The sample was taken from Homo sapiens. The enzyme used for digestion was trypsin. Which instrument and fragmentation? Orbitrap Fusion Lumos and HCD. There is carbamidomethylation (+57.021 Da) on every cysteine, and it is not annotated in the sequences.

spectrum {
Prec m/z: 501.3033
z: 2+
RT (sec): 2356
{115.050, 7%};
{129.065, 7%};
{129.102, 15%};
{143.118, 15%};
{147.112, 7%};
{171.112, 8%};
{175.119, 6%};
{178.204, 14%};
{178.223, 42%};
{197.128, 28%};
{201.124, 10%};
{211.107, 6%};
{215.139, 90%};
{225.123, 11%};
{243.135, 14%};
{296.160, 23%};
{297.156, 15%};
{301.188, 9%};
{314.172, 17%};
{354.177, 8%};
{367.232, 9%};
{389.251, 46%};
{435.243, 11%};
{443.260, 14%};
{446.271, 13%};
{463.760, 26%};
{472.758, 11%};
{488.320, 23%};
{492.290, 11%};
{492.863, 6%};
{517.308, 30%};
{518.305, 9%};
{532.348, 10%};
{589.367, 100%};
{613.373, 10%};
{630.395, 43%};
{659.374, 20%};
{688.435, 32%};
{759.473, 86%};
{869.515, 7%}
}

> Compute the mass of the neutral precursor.
First m/z − 1.00728, then × 2: 1000.592 Da.

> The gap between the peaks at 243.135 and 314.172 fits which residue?
Subtraction gives 71.037, which matches the residue mass of alanine (A) (71.037).

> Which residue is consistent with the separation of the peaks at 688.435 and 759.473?
The spacing comes out at 71.038. That corresponds to alanine (A), residue mass 71.037.

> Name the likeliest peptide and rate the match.
EIAVTVK(gg)K - firm

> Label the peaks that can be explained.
{"y1-H2O": 129.10, "internal-AV-CO": 143.12, "y1": 147.11, "internal-AV": 171.11, "internal-VT": 201.12, "a2": 215.14, "b2-H2O": 225.12, "b2": 243.14, "b3-H2O": 296.16, "b3": 314.17, "y2": 389.25, "internal-TVK(gg)": 443.26, "y3": 488.32, "y4": 589.37, "y5": 688.44, "y6": 759.47}